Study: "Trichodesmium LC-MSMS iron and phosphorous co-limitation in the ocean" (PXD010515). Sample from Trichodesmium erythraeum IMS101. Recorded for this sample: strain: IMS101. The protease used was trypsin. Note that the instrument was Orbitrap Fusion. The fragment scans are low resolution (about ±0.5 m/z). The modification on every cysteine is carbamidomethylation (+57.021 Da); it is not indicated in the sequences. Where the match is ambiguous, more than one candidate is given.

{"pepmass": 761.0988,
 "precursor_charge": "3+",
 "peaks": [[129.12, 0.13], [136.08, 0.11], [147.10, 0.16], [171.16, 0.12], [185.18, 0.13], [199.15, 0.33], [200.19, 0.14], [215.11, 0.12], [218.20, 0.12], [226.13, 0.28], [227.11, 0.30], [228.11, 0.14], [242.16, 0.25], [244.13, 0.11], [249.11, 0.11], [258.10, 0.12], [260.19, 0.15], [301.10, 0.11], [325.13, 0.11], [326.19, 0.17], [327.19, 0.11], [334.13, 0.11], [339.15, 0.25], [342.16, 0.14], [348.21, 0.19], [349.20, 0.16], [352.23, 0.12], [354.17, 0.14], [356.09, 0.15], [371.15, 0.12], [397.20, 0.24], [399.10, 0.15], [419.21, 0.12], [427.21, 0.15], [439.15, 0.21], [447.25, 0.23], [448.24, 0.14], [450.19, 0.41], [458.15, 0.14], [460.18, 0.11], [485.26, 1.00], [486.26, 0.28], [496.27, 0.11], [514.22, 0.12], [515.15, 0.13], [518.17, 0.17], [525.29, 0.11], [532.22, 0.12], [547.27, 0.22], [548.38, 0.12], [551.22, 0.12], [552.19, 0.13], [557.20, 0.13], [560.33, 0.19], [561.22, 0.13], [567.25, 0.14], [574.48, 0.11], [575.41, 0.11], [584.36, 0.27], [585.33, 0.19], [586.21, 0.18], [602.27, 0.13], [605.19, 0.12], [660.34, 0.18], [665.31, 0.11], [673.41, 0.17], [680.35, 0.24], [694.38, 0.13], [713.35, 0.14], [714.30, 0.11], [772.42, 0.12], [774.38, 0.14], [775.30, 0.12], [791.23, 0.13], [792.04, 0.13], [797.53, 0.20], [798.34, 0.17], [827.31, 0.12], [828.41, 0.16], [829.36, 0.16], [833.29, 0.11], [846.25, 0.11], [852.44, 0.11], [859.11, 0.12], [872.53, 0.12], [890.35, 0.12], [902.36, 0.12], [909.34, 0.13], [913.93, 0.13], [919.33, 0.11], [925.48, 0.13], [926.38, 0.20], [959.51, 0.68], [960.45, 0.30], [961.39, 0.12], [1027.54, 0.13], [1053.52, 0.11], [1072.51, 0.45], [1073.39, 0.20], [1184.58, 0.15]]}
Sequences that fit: {"LLVAYIVPETEGAQNVVPQLK": "confident, 99%"}
Modified residues: none; Elemental formula: C105H173N25O31; Calculated mass: 2280.2729 Da; Error: +0.7 ppm; Cleavages seen: 13 of 20; Order taken from the database: P8-E11, G12-A13, N15-V16, P18-Q19
Ions assigned: 485.26: y4; 199.15: a2; 227.11: b2; 486.26: y4 M+1; 584.36: y5; 242.16: y2-H2O; 397.20: b4; 797.53: y7; 560.33: b5; 673.41: b6; 326.19: b3; 147.10: y1; 260.19: y2; 925.48: y8; 129.12: y1-H2O; 371.15: y3-NH3; 772.42: b7; 136.08: immonium Y; 1053.52: y10